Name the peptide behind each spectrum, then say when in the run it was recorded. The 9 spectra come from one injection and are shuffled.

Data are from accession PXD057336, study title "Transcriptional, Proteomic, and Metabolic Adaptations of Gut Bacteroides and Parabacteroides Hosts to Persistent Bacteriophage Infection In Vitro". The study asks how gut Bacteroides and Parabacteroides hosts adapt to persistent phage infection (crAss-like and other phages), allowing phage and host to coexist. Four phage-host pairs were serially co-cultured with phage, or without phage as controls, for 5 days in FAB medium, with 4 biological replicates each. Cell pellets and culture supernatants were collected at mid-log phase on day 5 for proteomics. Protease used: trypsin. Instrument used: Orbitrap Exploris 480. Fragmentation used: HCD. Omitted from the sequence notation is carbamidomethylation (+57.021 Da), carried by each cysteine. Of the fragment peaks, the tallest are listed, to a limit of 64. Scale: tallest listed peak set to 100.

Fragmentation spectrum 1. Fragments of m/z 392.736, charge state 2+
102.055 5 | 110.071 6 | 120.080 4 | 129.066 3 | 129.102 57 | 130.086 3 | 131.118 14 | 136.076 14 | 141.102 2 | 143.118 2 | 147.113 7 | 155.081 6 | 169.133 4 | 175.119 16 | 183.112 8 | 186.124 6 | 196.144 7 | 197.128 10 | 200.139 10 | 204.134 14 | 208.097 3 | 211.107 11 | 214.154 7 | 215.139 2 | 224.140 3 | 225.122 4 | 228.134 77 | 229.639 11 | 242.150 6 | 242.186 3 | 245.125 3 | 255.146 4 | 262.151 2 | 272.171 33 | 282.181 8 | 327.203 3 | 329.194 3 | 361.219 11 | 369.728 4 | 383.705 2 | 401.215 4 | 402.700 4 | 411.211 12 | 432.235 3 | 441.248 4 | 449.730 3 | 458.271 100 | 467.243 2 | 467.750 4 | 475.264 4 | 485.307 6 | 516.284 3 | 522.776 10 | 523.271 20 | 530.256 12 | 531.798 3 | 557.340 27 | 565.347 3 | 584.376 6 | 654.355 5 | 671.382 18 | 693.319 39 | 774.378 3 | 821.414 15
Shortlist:
#1 LNVPVSR [99%]
Peaks accounted for:
int. VP-CO	169.133
y1	175.119
int. VP	197.128
a2	200.139
b2-NH3	211.107
b2	228.134
y4²⁺	229.639
y2-NH3	245.125
y2	262.151
b3	327.203
y3	361.219
y4-NH3	441.248
y4	458.271
y5	557.340
y6-NH3	654.355
y6	671.382
Likely interfering peptide: LQIKYEEPR (3+, m/z 392.55): b2 242.150, y2 272.171, y3 401.215, y4 530.256, y5 693.319, y6 821.414
Elution time: 45.5 minutes

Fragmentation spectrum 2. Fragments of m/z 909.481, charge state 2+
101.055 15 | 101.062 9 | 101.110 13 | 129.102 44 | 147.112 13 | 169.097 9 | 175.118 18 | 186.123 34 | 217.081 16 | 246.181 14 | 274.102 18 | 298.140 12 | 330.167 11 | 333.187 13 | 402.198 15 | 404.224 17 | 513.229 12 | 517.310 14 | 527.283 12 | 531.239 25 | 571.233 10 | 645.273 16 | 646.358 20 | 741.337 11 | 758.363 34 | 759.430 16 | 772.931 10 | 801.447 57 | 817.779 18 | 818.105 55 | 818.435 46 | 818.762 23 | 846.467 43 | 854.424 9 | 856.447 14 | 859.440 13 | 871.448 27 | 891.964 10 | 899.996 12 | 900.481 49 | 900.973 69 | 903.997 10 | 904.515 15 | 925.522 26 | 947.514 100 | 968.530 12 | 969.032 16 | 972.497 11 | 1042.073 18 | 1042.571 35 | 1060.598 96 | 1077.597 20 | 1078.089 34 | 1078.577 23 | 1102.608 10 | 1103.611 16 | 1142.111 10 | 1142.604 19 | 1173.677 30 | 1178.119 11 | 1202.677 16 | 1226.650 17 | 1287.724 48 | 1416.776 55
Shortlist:
#1 TDGKENLLTSLEIASAR [99%]
Peaks accounted for:
y1	175.118
int. GK	186.123
b2	217.081
b3	274.102
int. SLE	330.167
y3	333.187
b4	402.198
y4	404.224
b5-H2O	513.229
y5	517.310
b5	531.239
b6	645.273
y6	646.358
b7-NH3	741.337
b7	758.363
y7	759.430
y14²⁺	772.931
y15²⁺	801.447
y8	846.467
b8-NH3	854.424
b8	871.448
parent-H2O²⁺	900.481
parent-NH3²⁺	900.973
y9	947.514
b9	972.497
y10	1060.598
y11	1173.677
y12	1287.724
y13	1416.776
Elution time: 76.5 minutes

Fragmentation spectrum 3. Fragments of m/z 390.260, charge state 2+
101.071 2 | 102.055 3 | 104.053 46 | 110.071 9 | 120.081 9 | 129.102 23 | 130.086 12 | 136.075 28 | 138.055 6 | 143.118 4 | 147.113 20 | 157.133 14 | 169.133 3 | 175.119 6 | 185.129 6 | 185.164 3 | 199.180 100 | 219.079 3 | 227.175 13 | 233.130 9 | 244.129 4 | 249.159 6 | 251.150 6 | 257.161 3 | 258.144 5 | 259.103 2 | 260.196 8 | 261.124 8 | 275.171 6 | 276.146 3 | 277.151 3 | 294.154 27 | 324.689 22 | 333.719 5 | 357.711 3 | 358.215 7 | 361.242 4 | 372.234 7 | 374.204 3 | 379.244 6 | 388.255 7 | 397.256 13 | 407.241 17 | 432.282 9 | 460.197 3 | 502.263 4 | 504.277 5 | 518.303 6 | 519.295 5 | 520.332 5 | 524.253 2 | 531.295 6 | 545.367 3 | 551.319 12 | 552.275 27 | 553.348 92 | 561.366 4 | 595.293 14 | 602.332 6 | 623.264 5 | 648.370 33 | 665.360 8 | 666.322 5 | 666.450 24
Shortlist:
#1 LIGVHLK [99%]
Peaks accounted for:
H immonium	110.071
y1-H2O	129.102
y1-NH3	130.086
y1	147.113
a2	199.180
b2	227.175
y2	260.196
int. GVH	294.154
y6²⁺	333.719
y3-H2O	379.244
y3	397.256
int. IGVH	407.241
y5	553.348
Elution time: 46.4 minutes

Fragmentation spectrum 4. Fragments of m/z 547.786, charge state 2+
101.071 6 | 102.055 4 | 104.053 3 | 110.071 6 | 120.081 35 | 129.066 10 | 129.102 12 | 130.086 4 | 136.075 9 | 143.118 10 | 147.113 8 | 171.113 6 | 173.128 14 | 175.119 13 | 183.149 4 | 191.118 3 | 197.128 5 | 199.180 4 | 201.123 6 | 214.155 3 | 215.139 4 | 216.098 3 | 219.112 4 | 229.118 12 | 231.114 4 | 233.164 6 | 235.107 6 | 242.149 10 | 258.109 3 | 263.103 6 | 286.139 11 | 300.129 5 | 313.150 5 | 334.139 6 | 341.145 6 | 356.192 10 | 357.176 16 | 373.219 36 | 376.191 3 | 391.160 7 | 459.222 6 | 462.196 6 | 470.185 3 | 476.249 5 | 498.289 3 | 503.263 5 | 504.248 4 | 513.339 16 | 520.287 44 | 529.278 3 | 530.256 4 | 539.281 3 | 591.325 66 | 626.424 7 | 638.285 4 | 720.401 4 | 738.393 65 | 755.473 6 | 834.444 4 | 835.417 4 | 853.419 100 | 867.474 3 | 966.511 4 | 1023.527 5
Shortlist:
#1 AGIDFAFPTR [99%]
Peaks accounted for:
a2	101.071
F immonium	120.081
b2	129.066
int. GI-CO	143.118
int. GI	171.113
y1	175.119
int. FA-CO	191.118
int. ID-CO	201.123
a3	214.155
int. FA	219.112
int. ID	229.118
int. DF-CO	235.107
b3	242.149
int. DF	263.103
int. GID	286.139
int. DFA	334.139
y3-NH3	356.192
b4	357.176
y3	373.219
a5	476.249
y4-NH3	503.263
b5	504.248
y4	520.287
y5	591.325
y6	738.393
y7-H2O	835.417
y7	853.419
y8	966.511
y9	1023.527
Elution time: 80.1 minutes

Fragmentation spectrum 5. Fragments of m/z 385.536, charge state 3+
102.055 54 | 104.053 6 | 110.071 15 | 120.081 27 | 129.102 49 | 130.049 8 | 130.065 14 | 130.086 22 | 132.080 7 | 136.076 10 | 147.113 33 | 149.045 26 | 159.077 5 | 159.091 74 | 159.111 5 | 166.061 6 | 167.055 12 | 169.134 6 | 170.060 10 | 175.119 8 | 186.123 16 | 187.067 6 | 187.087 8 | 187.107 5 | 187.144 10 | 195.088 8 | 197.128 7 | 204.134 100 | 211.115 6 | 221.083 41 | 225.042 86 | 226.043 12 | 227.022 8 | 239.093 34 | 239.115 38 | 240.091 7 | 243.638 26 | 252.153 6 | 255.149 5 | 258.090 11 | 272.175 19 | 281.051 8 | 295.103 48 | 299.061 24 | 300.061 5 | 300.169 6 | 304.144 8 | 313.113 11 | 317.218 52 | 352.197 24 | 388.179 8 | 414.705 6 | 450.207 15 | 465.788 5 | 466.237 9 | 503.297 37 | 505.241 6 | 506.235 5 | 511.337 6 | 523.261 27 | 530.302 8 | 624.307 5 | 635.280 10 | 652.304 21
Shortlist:
#1 THINGEWIGK [99%]
Peaks accounted for:
E immonium	102.055
H immonium	110.071
y1-H2O	129.102
y1-NH3	130.086
y1	147.113
W immonium	159.091
y3²⁺	159.111
y2-H2O	186.123
y2-NH3	187.107
y2	204.134
a2	211.115
b2	239.115
y4-NH3²⁺	243.638
y4²⁺	252.153
int. WI-CO	272.175
int. WI	300.169
y3	317.218
b3	352.197
b4	466.237
y4	503.297
b5-NH3	506.235
b5	523.261
a6	624.307
b6-NH3	635.280
b6	652.304
Elution time: 44.9 minutes

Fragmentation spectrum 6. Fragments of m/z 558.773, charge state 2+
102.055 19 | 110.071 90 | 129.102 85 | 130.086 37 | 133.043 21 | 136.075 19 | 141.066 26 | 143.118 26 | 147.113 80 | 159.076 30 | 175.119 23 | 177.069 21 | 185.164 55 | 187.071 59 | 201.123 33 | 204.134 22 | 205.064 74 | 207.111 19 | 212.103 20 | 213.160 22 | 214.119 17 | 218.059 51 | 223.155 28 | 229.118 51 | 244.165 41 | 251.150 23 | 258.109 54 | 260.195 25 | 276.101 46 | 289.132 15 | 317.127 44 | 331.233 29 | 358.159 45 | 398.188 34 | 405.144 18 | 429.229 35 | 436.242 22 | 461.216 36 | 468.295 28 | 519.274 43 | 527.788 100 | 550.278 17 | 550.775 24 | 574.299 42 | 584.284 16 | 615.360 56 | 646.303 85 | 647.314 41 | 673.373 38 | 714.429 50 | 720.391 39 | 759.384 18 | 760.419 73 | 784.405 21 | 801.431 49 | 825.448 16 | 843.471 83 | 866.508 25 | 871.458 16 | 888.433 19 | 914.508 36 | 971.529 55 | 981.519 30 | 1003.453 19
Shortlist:
#1 LDELPDTEGK [99%]
Peaks accounted for:
E immonium	102.055
y1-H2O	129.102
y1-NH3	130.086
y1	147.113
a2	201.123
y2	204.134
b2	229.118
b3	358.159
b5-H2O	550.278
y6	646.303
y7	759.384
y8	888.433
y9	1003.453
Likely interfering peptide: CGVQVIGCPK (2+, m/z 559.28): b2 218.059, y2 244.165, b3 317.127, y4 461.216, y5 574.299, y6 673.373, y7 801.431
Elution time: 48.4 minutes

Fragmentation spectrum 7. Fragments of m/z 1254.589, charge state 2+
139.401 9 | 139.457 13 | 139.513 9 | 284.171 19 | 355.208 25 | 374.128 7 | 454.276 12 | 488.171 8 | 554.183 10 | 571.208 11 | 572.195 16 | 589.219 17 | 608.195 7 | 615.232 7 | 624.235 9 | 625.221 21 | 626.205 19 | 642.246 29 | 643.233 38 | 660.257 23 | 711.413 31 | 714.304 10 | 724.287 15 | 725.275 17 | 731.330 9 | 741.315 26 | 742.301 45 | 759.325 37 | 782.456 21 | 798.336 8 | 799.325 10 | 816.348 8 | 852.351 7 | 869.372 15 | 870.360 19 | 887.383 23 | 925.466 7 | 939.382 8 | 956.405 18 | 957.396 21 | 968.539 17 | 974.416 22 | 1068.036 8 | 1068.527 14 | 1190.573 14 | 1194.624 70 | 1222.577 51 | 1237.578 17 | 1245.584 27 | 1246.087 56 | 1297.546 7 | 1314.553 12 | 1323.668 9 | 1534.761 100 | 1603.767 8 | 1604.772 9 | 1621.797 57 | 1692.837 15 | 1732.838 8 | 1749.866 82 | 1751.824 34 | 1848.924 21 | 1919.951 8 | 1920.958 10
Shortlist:
#1 SGNDNTAVGASPNEPEWAGSLVAHK [99%]
Peaks accounted for:
y2	284.171
y3	355.208
b4	374.128
y4	454.276
b5	488.171
b6-H2O	571.208
b6-NH3	572.195
b6	589.219
b7-H2O	642.246
b7-NH3	643.233
b7	660.257
y7	711.413
a8	731.330
b8-H2O	741.315
b8-NH3	742.301
b8	759.325
y8	782.456
b9-H2O	798.336
b9-NH3	799.325
b9	816.348
b10-H2O	869.372
b10-NH3	870.360
b10	887.383
b11-H2O	956.405
b11-NH3	957.396
b11	974.416
y21²⁺	1068.036
y11	1194.624
parent-H2O²⁺	1245.584
parent-H2O²⁺ iso1	1246.087
b14	1314.553
y12	1323.668
y14	1534.761
y15-NH3	1604.772
y15	1621.797
y16	1692.837
y17-NH3	1732.838
y17	1749.866
y18	1848.924
y19	1919.951
y19 iso1	1920.958
Elution time: 66.0 minutes

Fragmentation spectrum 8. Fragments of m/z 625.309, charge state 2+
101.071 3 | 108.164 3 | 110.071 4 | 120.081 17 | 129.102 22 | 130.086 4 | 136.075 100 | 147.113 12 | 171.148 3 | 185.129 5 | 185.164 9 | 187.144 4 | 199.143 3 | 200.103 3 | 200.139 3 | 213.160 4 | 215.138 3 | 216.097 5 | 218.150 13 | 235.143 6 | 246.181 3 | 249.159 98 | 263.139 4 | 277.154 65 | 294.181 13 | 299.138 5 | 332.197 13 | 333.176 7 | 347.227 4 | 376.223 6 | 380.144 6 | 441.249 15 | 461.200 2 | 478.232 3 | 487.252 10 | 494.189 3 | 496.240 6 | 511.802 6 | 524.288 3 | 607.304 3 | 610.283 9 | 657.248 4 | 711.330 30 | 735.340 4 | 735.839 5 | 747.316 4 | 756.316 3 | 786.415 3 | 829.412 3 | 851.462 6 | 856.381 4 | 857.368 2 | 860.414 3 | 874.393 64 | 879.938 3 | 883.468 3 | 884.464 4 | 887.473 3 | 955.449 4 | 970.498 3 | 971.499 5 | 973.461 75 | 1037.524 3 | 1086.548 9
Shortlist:
#1 YLVYTNYDAK [99%]
Peaks accounted for:
y1-H2O	129.102
y1-NH3	130.086
Y immonium	136.075
y1	147.113
int. LV-CO	185.164
y2-H2O	200.139
int. LV	213.160
int. TN	216.097
y2	218.150
int. VY-CO	235.143
a2	249.159
int. VY	263.139
b2	277.154
y3	333.176
b3	376.223
y4-H2O	478.232
int. TNYD	494.189
y4	496.240
y5	610.283
y6	711.330
y7-H2O	856.381
y7-NH3	857.368
y7	874.393
y8-H2O	955.449
y8	973.461
y9	1086.548
Elution time: 57.1 minutes

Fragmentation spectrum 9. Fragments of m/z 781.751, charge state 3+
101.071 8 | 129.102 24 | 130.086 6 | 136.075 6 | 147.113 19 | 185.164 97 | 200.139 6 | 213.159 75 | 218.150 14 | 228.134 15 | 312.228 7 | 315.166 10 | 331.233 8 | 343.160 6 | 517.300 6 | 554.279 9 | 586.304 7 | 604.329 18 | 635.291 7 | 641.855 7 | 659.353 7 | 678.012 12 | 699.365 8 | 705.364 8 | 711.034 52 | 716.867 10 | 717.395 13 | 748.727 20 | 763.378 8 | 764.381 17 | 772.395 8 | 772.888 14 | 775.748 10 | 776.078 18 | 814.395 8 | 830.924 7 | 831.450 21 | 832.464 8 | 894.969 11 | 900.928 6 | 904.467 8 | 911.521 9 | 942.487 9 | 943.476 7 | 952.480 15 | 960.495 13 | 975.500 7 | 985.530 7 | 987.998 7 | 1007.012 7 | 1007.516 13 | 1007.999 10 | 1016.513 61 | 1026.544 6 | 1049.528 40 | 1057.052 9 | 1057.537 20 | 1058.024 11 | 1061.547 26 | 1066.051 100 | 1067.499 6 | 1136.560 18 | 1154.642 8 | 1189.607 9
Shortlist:
#1 VIVGADKIDDKQTENLSGEIAK [99%]
Peaks accounted for:
Q immonium	101.071
y1-H2O	129.102
y1-NH3	130.086
y1	147.113
a2	185.164
y2-H2O	200.139
b2	213.159
y2	218.150
b3	312.228
y3	331.233
int. VGAD	343.160
y5	517.300
y11-H2O²⁺	586.304
y6	604.329
b12²⁺	641.855
y12²⁺	659.353
y19³⁺	678.012
y20³⁺	711.034
y13²⁺	716.867
y21³⁺	748.727
parent-H2O³⁺	775.748
parent-NH3³⁺	776.078
y15²⁺	830.924
y8	831.450
y16²⁺	894.969
b9	911.521
b18²⁺	942.487
y9-NH3	943.476
y17²⁺	952.480
y9	960.495
y18²⁺	987.998
b19²⁺	1007.012
b19²⁺ iso1	1007.516
y19-NH3²⁺	1007.999
y19²⁺	1016.513
b10	1026.544
y20-NH3²⁺	1057.537
y10	1061.547
y20²⁺	1066.051
b11	1154.642
y11	1189.607
Likely interfering peptide: LNSLSPSATLAM(+15.99)SQK (2+, m/z 782.40): b2 228.134, b3 315.166, b7 699.365, y10 1049.528, y11 1136.560
Elution time: 56.8 minutes